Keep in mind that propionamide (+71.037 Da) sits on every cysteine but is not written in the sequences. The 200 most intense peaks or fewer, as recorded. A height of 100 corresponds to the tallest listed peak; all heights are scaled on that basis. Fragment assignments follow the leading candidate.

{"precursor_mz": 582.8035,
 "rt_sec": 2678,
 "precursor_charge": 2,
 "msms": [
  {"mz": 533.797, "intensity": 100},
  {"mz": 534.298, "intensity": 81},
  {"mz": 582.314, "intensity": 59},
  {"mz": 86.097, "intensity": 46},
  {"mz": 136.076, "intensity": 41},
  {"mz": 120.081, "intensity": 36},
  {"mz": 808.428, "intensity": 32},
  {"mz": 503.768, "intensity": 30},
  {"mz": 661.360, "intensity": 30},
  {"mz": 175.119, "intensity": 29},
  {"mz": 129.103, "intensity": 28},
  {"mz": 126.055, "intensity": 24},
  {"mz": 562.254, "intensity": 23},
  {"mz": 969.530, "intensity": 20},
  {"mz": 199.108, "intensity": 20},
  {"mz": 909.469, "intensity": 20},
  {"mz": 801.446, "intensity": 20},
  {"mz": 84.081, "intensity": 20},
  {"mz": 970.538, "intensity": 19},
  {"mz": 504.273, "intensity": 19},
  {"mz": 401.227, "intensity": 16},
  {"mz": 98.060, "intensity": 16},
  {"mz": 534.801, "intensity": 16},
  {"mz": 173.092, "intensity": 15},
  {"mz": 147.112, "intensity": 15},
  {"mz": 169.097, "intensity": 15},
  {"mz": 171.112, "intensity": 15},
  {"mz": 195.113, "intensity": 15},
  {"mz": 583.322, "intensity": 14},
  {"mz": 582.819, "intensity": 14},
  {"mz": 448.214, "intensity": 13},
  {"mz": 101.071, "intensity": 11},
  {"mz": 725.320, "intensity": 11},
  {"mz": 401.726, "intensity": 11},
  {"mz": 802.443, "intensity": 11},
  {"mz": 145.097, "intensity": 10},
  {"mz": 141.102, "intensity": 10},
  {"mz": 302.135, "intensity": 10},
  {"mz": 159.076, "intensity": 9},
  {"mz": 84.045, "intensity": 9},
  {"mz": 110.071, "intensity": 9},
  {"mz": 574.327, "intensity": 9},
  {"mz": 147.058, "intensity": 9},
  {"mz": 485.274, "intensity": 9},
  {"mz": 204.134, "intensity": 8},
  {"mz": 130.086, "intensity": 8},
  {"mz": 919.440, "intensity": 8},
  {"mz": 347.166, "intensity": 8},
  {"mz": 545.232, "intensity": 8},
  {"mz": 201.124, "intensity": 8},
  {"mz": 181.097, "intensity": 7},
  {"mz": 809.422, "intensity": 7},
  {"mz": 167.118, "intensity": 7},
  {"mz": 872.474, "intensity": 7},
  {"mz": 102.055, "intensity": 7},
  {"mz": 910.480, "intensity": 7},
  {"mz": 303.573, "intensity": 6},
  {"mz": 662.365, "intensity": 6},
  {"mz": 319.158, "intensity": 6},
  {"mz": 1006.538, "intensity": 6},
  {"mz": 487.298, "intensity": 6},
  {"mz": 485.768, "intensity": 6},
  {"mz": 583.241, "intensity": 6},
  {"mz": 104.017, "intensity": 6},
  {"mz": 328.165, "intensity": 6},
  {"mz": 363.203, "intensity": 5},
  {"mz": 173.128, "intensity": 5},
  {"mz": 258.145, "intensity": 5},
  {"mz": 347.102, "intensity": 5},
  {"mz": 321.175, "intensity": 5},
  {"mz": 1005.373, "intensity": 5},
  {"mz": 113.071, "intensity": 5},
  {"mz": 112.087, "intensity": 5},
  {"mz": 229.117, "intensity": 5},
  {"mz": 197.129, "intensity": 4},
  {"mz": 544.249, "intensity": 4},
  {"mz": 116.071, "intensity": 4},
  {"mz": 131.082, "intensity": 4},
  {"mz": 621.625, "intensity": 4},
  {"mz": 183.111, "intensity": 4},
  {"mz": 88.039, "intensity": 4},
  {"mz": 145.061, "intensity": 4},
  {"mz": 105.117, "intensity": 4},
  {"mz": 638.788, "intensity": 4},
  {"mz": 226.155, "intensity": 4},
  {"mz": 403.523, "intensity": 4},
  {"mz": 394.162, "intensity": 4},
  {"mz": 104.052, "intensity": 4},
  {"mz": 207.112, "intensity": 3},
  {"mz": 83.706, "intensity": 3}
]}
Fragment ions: immonium Q-NH3 = 84.045, immonium L/I = 86.097, immonium Q = 101.071, immonium R-NH3 = 112.087, immonium F = 120.081, a2 = 131.082, b2 = 159.076, y1 = 175.119, y4 = 487.298, y9++ = 503.768, y9++ isotope = 504.273, y5 = 574.327, y6 = 661.360, y6 isotope = 662.365, y7 = 808.428, y8 = 909.469, y8 isotope = 910.480, y9 = 1006.538
Likeliest peptide: ASPTFSSALQR
Est. probability: 0.99
Molecular formula: C50H81N15O17
Bonds covered: 7 of 10
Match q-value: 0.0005
Species: Bos taurus
Order taken from the database: A1-S2, A8-Q10
Another precursor seems to contribute: TAEVECGDFYNTGDR (3+), giving b2 = 173.092, b3 = 302.135, y3 = 347.166, y4 = 448.214, y5 = 562.254, y6 = 725.320

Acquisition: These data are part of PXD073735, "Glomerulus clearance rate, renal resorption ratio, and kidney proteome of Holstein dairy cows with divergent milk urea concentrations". Sample source (organism): Bos taurus. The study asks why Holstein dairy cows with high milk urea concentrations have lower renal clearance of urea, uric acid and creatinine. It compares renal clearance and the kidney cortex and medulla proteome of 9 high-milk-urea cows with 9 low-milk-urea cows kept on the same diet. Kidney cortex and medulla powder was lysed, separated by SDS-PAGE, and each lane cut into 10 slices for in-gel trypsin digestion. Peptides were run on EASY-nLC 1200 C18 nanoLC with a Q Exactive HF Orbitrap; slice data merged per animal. The sample: strain: German Holstein; material: kidney cortex and medulla; medium: total mixed ration, 15% crude protein. Digestion protease: trypsin. The spectra were recorded on Q Exactive HF.